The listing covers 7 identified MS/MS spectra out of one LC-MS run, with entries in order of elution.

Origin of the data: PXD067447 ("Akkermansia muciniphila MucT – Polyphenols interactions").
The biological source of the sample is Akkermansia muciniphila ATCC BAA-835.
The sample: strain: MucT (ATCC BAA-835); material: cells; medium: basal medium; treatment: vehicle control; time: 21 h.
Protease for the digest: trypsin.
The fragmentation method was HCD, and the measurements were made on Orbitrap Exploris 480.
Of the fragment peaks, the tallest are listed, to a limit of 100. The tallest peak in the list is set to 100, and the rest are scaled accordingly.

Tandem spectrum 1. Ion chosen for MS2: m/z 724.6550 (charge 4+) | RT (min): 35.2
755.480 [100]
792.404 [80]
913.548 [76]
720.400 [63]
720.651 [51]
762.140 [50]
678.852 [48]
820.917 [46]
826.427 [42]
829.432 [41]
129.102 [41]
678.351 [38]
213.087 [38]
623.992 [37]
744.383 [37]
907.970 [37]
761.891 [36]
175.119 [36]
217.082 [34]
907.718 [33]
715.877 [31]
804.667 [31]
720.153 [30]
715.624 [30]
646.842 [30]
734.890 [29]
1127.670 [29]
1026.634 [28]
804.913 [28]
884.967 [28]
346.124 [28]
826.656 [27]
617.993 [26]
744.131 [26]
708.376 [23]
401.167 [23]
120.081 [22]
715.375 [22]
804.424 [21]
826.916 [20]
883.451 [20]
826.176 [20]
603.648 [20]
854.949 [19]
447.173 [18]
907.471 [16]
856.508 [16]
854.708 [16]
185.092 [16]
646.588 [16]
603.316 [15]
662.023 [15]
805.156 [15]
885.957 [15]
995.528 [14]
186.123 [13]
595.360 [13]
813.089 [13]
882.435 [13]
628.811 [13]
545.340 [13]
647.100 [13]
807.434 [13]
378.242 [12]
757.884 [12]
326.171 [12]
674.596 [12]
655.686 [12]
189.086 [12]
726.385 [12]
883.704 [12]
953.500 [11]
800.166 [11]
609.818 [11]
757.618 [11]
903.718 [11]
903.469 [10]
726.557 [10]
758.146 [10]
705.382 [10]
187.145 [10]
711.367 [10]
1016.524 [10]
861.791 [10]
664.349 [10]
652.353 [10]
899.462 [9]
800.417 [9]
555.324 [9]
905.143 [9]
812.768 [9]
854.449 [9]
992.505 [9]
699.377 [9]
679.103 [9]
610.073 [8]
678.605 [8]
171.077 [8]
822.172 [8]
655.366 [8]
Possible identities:
1. REEDRAEILSGVLDGKTLGTPIAISVR, probability 90%
Precursor mass error: +2.9 ppm
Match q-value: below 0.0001
Organism: Akkermansia muciniphila
Peak assignments: 755.480 is y7, 792.404 is b14²⁺, 913.548 is y9, 720.400 is parent-NH3⁴⁺, 720.651 is parent-NH3⁴⁺ iso1, 678.852 is b12²⁺ iso1, 820.917 is b15²⁺, 678.351 is b12²⁺, 623.992 is b17³⁺, 175.119 is y1, 720.153 is parent-H2O⁴⁺, 734.890 is b13²⁺, 1127.670 is y11, 1026.634 is y10, 884.967 is b16²⁺, 628.811 is b11²⁺, 545.340 is y5, 378.242 is y7²⁺, 726.385 is b13-NH3²⁺

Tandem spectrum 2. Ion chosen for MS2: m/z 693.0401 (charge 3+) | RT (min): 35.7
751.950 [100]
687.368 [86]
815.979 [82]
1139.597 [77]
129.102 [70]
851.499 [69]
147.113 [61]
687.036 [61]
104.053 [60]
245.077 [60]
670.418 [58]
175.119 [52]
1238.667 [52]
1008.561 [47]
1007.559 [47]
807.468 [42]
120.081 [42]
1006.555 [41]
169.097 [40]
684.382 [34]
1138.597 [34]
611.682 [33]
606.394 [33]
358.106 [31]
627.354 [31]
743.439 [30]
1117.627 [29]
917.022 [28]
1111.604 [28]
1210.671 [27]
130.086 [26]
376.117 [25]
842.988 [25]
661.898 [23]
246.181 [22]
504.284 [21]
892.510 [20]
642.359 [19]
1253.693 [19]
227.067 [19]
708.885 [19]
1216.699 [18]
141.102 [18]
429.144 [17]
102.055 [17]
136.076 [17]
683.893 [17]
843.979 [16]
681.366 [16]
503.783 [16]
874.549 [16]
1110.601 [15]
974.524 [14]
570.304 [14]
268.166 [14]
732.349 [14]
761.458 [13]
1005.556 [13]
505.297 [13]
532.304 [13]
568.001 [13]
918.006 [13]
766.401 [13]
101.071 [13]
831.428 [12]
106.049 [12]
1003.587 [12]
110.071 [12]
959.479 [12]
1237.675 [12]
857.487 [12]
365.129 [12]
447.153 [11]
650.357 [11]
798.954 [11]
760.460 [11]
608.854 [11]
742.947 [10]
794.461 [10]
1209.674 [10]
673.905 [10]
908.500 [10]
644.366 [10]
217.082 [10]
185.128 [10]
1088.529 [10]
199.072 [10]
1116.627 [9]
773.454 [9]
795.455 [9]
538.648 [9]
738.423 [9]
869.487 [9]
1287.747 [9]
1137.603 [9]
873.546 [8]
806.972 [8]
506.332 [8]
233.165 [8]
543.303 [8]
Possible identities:
1. EDMAQYQSLIQRLGLRR, probability 99%
Precursor mass error: +4.2 ppm
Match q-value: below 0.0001
Organism: Akkermansia muciniphila
Peak assignments: 751.950 is y12²⁺, 687.368 is parent-NH3³⁺, 815.979 is y13²⁺, 851.499 is y14²⁺, 687.036 is parent-H2O³⁺, 104.053 is imm(M), 245.077 is b2, 670.418 is y11²⁺, 175.119 is y1, 807.468 is y13-NH3²⁺, 611.682 is y15³⁺, 606.394 is y10²⁺, 358.106 is b3-H2O, 743.439 is y12-NH3²⁺, 917.022 is y15²⁺, 376.117 is b3, 842.988 is y14-NH3²⁺, 661.898 is y11-NH3²⁺, 227.067 is b2-H2O, 429.144 is b4-H2O, 102.055 is a1, 136.076 is imm(Y), 974.524 is y16²⁺, 732.349 is b12²⁺, 568.001 is y14³⁺, 101.071 is imm(Q), 447.153 is b4, 742.947 is y12-H2O²⁺, 908.500 is y15-NH3²⁺, 217.082 is a2, 806.972 is y13-H2O²⁺, 506.332 is y8²⁺

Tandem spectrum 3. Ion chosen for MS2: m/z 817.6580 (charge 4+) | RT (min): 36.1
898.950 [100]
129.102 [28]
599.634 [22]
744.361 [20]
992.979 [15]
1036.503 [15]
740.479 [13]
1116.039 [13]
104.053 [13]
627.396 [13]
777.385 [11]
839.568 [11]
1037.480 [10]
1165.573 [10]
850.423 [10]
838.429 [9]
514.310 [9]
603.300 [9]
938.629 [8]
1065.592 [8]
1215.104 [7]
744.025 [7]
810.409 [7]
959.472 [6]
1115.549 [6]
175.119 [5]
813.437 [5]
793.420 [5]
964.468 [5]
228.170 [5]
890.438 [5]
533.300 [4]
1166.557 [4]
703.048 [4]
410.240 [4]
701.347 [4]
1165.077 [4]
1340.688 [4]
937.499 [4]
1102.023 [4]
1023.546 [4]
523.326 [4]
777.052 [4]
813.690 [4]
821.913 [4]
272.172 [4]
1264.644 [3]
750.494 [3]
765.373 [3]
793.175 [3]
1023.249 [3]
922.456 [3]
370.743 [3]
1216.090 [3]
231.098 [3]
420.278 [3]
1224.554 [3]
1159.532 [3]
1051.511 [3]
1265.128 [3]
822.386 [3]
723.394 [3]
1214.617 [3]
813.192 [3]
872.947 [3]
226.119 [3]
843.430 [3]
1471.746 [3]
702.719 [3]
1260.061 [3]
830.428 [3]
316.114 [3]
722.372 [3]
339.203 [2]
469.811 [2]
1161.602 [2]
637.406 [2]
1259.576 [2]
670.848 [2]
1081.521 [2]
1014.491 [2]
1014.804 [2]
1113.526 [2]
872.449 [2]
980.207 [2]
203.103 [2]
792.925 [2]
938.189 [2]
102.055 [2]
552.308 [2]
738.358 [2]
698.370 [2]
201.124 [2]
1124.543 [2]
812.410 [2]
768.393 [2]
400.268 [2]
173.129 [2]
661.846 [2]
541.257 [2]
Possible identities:
1. VKPGAIAIAEDMSGMPGLCRPVDEGGIGFSHR, probability 99%
Precursor mass error: +0.9 ppm
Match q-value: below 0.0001
Organism: Akkermansia muciniphila
Peak assignments: 898.950 is y17²⁺, 599.634 is y17³⁺, 992.979 is y19²⁺, 1036.503 is y20²⁺, 104.053 is imm(M), 850.423 is y16²⁺, 603.300 is y5, 1065.592 is b11, 959.472 is y9, 175.119 is y1, 964.468 is y18²⁺, 228.170 is b2, 890.438 is y17-NH3²⁺, 533.300 is b11²⁺, 410.240 is internal-PGAIA, 1340.688 is b14, 1102.023 is y21²⁺, 523.326 is internal-PGAIAI, 821.913 is y15²⁺, 750.494 is b8, 765.373 is y14²⁺, 1159.532 is y22²⁺, 226.119 is internal-PGA, 1471.746 is b15, 830.428 is y8, 316.114 is internal-AED, 339.203 is internal-PGAI, 637.406 is b7, 1259.576 is y24²⁺, 670.848 is b14²⁺, 102.055 is imm(E), 698.370 is y6-H2O, 812.410 is y8-H2O, 661.846 is b14-H2O²⁺
Likely also present: VTEKDFVKVDGRHMTPMEEVVVLLNKPR [z=4] - 201.124 is b2, 272.172 is y2, 400.268 is y3, 514.310 is y4, 627.396 is y5, 740.479 is y6

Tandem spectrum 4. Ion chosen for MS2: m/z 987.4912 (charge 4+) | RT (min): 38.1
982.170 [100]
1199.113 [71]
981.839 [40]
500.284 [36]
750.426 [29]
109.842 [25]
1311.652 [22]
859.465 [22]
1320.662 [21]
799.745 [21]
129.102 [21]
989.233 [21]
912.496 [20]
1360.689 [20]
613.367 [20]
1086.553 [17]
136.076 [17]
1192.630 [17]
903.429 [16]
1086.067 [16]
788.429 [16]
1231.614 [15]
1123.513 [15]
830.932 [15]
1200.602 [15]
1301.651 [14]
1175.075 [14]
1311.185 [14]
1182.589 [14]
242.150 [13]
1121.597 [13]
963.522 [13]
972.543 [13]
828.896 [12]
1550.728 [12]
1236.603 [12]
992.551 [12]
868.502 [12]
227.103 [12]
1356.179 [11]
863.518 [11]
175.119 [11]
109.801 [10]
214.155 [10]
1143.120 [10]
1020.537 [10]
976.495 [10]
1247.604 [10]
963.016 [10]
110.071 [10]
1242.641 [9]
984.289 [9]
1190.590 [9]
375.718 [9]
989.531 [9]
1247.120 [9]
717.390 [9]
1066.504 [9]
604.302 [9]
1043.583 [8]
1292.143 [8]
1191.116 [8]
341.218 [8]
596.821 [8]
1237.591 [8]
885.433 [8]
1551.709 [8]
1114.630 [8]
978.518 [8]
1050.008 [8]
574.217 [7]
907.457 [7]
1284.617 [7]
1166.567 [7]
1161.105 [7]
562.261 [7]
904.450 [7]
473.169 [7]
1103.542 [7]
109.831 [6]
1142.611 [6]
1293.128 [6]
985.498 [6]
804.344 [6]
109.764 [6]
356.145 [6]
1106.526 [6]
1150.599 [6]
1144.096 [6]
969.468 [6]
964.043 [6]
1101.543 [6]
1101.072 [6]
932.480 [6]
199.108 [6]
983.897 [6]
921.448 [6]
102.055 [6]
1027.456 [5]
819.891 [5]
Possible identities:
1. AMKASGEEVYGLAGGEPEMDTPENIKQAAIAALNNGATK, probability 99%
Precursor mass error: +6.8 ppm
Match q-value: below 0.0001
Organism: Akkermansia muciniphila
Peak assignments: 1199.113 is y23²⁺, 1311.652 is y26-H2O²⁺, 859.465 is y9, 1320.662 is y26²⁺, 799.745 is y23³⁺, 129.102 is y1-H2O, 912.496 is y18²⁺, 136.076 is imm(Y), 903.429 is b9, 1086.067 is y21²⁺, 788.429 is y8, 1123.513 is b11, 1182.589 is y35³⁺, 963.522 is y19²⁺ iso1, 972.543 is y10, 1550.728 is b16, 1236.603 is b12, 1356.179 is y27²⁺, 1020.537 is y20²⁺, 963.016 is y19²⁺, 1190.590 is y23-NH3²⁺, 717.390 is y7, 1066.504 is b10, 604.302 is y6, 1043.583 is y11, 1292.143 is y25²⁺, 1114.630 is y12, 574.217 is internal-PEMDT, 562.261 is b11²⁺, 904.450 is y27³⁺, 473.169 is internal-PEMD, 804.344 is b8, 356.145 is internal-EPE, 1150.599 is y22²⁺, 102.055 is imm(E)
Likely also present: QLVQEYGREPTPEEIAEEIHLPVER [z=3] - 175.119 is y1, 242.150 is b2, 341.218 is b3, 500.284 is y4, 613.367 is y5, 750.426 is y6, 863.518 is y7, 992.551 is y8, 1121.597 is y9, 1192.630 is y10, 1200.602 is b10, 1301.651 is b11

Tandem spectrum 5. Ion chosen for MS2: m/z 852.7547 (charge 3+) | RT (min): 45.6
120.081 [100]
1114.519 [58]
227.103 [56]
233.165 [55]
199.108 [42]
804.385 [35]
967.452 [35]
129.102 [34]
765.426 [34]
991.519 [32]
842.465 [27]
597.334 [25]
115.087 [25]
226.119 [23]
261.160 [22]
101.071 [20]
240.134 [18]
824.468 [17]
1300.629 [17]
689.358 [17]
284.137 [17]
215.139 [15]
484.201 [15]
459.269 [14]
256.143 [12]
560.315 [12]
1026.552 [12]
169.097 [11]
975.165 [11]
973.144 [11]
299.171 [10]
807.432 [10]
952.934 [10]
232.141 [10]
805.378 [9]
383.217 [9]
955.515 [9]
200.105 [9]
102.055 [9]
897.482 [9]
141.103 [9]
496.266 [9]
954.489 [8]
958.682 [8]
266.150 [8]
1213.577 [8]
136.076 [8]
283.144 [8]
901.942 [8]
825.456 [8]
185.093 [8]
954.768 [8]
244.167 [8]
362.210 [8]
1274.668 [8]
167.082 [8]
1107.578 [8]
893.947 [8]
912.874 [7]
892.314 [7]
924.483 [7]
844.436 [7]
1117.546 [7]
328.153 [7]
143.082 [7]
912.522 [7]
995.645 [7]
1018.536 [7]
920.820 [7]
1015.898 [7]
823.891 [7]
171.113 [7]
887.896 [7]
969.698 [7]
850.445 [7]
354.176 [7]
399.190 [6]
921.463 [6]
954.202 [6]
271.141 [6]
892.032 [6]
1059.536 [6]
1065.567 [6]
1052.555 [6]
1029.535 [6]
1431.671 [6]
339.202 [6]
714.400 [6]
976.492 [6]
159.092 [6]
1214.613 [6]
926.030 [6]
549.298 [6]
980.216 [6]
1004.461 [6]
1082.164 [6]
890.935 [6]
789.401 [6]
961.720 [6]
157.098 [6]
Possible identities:
1. EIEKTLQPWMSVFYDETGAVGR, probability 99%
Precursor mass error: +2.2 ppm
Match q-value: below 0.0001
Organism: Akkermansia muciniphila
Peak assignments: 120.081 is imm(F), 1114.519 is y10, 804.385 is y8, 967.452 is y9, 842.465 is b7, 101.071 is imm(Q), 1300.629 is y12, 689.358 is y7, 215.139 is a2, 459.269 is y5, 560.315 is y6, 232.141 is y2, 102.055 is a1, 1213.577 is y11, 136.076 is imm(Y), 1107.578 is b9-H2O, 1431.671 is y13, 339.202 is internal-LQP, 714.400 is b6, 159.092 is imm(W)

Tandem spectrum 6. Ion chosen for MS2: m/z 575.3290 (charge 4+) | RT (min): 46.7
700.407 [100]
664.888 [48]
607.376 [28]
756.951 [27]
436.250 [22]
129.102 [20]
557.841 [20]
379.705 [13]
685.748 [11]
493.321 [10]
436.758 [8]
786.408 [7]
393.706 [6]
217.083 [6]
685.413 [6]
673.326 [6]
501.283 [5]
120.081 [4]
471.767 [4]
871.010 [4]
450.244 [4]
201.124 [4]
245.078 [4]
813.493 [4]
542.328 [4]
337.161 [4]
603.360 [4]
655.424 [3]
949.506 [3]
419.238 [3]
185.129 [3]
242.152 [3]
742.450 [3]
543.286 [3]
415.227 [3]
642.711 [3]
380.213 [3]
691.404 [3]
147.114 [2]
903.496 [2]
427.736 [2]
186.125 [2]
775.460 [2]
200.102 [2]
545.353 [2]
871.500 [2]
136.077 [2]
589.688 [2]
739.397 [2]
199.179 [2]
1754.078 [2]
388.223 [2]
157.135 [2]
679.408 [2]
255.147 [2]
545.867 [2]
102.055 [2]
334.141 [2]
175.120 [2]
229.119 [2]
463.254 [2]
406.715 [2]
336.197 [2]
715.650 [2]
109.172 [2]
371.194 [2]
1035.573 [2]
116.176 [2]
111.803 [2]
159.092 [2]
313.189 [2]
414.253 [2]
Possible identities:
1. DEKGKDILADVELLRLAFPR, probability 99%
Precursor mass error: +5.5 ppm
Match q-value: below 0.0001
Organism: Akkermansia muciniphila
Peak assignments: 700.407 is y12²⁺, 664.888 is y11²⁺, 607.376 is y10²⁺, 756.951 is y13²⁺, 557.841 is y9²⁺, 685.748 is y18³⁺ iso1, 493.321 is y8²⁺, 786.408 is b7, 393.706 is b7²⁺, 217.083 is a2, 685.413 is y18³⁺, 673.326 is b6, 120.081 is imm(F), 871.010 is y15²⁺, 450.244 is b8²⁺, 201.124 is internal-DI-CO, 245.078 is b2, 813.493 is y14²⁺, 337.161 is b6²⁺, 603.360 is y5, 419.238 is y3, 185.129 is internal-LA, 742.450 is y6-NH3, 543.286 is b10²⁺, 642.711 is y17³⁺, 691.404 is y12-H2O²⁺, 186.125 is internal-KG, 157.135 is internal-LA-CO, 255.147 is y2-NH3, 102.055 is imm(E), 175.120 is y1, 229.119 is internal-DI

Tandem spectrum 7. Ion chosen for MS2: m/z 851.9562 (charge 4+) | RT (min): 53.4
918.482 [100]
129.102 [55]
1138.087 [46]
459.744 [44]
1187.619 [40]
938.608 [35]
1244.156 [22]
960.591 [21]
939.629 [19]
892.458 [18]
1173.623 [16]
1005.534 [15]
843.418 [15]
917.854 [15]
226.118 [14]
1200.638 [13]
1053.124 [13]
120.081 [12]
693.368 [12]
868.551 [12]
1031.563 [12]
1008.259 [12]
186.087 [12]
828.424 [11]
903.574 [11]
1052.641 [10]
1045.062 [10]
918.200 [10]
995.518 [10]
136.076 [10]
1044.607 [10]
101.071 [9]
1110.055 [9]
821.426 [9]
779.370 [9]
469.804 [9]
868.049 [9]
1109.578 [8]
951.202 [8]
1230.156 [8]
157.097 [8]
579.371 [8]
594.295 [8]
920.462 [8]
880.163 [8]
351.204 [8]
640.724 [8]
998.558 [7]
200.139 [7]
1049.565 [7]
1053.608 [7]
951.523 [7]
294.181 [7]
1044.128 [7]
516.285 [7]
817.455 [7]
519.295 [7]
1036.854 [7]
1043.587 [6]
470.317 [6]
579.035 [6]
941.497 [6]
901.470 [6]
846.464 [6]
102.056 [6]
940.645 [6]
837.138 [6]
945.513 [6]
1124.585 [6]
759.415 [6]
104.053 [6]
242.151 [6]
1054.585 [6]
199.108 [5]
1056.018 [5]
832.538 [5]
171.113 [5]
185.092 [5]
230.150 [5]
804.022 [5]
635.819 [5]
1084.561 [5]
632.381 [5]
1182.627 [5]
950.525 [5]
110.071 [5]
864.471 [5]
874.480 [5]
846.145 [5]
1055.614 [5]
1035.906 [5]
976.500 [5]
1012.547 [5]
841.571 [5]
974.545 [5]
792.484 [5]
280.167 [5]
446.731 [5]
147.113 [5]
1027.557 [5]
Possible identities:
1. AGRTETYILPSWICRELVEGVLPQVQQYR, probability 90%
Precursor mass error: +7.2 ppm
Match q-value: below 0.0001
Organism: Akkermansia muciniphila
Peak assignments: 918.482 is y7, 1138.087 is b20²⁺, 459.744 is y7²⁺, 1187.619 is b21²⁺, 1244.156 is b22²⁺, 892.458 is b8, 1005.534 is b9, 1200.638 is y20²⁺, 693.368 is y5, 1031.563 is y8, 1045.062 is b18²⁺, 995.518 is b17²⁺, 136.076 is imm(Y), 101.071 is a2, 821.426 is y6, 779.370 is b7, 1109.578 is b19²⁺, 594.295 is y4, 516.285 is y8²⁺, 901.470 is y7-NH3, 102.056 is imm(E), 1084.561 is b10-H2O, 446.731 is b8²⁺